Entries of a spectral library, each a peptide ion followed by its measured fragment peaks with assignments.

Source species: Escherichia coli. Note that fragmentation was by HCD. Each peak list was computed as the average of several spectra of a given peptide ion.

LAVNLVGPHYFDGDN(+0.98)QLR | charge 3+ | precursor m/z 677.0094
101.071 : 47 imm. Q; 102.055 : 37; 110.072 : 105 imm. H; 120.081 : 79 imm. F; 127.087 : 54 int(GP-CO);
129.102 : 135; 130.086 : 42; 136.076 : 132 imm. Y; 143.118 : 97 int(AV-CO); 147.113 : 69;
155.082 : 121 int(GP); 157.134 : 848 a2; 171.113 : 102 int(AV); 175.120 : 144 y1; 183.113 : 42;
185.129 : 1000 b2; 185.165 : 49; 197.128 : 42; 200.140 : 130 int(NL-CO); 201.087 : 55;
201.123 : 72; 203.085 : 43; 214.119 : 286 int(VN); 218.150 : 72; 228.135 : 172 int(NL);
235.120 : 101 int(PH); 239.176 : 76; 274.130 : 64; 284.197 : 107 b3; 285.156 : 135 int(AVN);
288.203 : 58 y2; 292.141 : 107 int(GPH); 299.172 : 102; 301.129 : 44 int(HY); 303.440 : 127;
316.151 : 41; 328.205 : 39; 353.218 : 63; 370.245 : 47 a4; 381.251 : 52;
391.208 : 46 int(VGPH); 398.239 : 182 b4; 412.256 : 86; 416.262 : 281 y3; 427.209 : 39;
455.203 : 67 int(GPHY); 466.303 : 62; 479.772 : 74; 483.329 : 38 a5; 492.272 : 75;
494.297 : 54 b5-NH3; 511.325 : 69 b5; 531.289 : 236 y4; 533.293 : 119; 545.304 : 60;
554.271 : 56; 618.334 : 41; 632.362 : 114; 633.275 : 236; 638.349 : 110;
681.808 : 232 y11++; 687.878 : 66; 692.801 : 61; 701.319 : 42 y12-H2O++; 702.349 : 54;
703.337 : 287 y6; 709.826 : 69; 710.319 : 608 y12++; 759.359 : 70; 759.853 : 610 y13++;
761.400 : 146; 781.395 : 44; 816.394 : 352 y14++; 818.363 : 148 y7; 832.442 : 207;
833.443 : 239; 864.904 : 102 y15-NH3++; 872.921 : 65; 873.417 : 611 y15++; 878.898 : 57;
879.413 : 62; 912.494 : 67; 914.443 : 76 y16-NH3++; 922.485 : 97; 922.952 : 563 y16++;
928.439 : 64; 931.511 : 129; 932.512 : 180; 949.958 : 46 y17-NH3++; 958.475 : 342 y17++;
964.448 : 54; 965.432 : 328 y8; 982.530 : 140; 983.534 : 194; 1096.615 : 92;
1127.511 : 40; 1128.498 : 302 y9; 1265.552 : 67 y10; 1362.609 : 91 y11; 1419.632 : 206 y12
ID confidence: 0.99

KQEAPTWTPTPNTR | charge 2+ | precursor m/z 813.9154
129.066 : 23; 129.102 : 410; 130.065 : 49; 136.076 : 48; 147.112 : 44;
155.118 : 82; 171.113 : 18; 175.119 : 184 y1; 195.113 : 18; 205.097 : 37;
212.139 : 23; 222.123 : 69; 239.150 : 126 b2-H2O; 240.134 : 179 b2-NH3; 257.161 : 116 b2;
258.108 : 92 int(QE); 311.135 : 44 int(QEA-H2O); 328.196 : 68; 329.145 : 175 int(QEA); 346.208 : 30;
351.166 : 35; 368.193 : 51 b3-H2O; 369.177 : 38 b3-NH3; 386.203 : 125 b3; 422.203 : 31;
429.245 : 38 a4; 439.230 : 40 b4-H2O; 440.214 : 73 b4-NH3; 457.240 : 272 b4; 470.237 : 40 y4-NH3;
487.262 : 113 y4; 585.799 : 39 y10++; 668.336 : 33 y6-NH3; 685.362 : 431 y6; 740.862 : 41 y13-H2O++;
786.408 : 285 y7; 796.387 : 100; 804.907 : 80 parent-H2O++; 805.406 : 117 parent-NH3++; 841.419 : 53 b7;
942.468 : 68 b8; 972.489 : 115 y8; 1073.536 : 74 y9; 1126.562 : 52; 1140.573 : 26 b10;
1152.575 : 28 y10-H2O; 1170.589 : 1000 y10; 1241.628 : 234 y11; 1370.670 : 333 y12; 1498.727 : 83 y13
ID confidence: 0.99